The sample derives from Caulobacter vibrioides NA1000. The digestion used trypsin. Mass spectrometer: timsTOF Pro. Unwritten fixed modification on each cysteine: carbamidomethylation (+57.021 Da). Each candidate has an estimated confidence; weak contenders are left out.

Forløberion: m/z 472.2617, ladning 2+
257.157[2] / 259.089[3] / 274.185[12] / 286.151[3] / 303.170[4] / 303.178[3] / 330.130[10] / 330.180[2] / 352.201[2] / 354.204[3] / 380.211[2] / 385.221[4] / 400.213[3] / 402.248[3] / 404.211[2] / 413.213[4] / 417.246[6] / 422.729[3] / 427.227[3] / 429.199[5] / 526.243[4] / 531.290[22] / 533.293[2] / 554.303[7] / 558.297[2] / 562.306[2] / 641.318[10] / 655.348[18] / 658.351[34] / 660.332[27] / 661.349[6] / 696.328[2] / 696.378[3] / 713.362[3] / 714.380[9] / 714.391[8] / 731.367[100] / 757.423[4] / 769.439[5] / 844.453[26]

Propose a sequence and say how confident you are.
VLAEEVQR (prob. 0.99)

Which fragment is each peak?
286.151 is y2-NH3, 303.178 is y2, 330.130 is internal AEE, 385.221 is y3-NH3, 402.248 is y3, 422.729 is y7++, 429.199 is internal AEEV, 531.290 is y4, 660.332 is y5, 713.362 is y6-H2O, 731.367 is y6, 844.453 is y7
Likely interfering peptide: TWTHLER (2+), giving 417.246 is y3, 526.243 is b4, 554.303 is y4, 655.348 is y5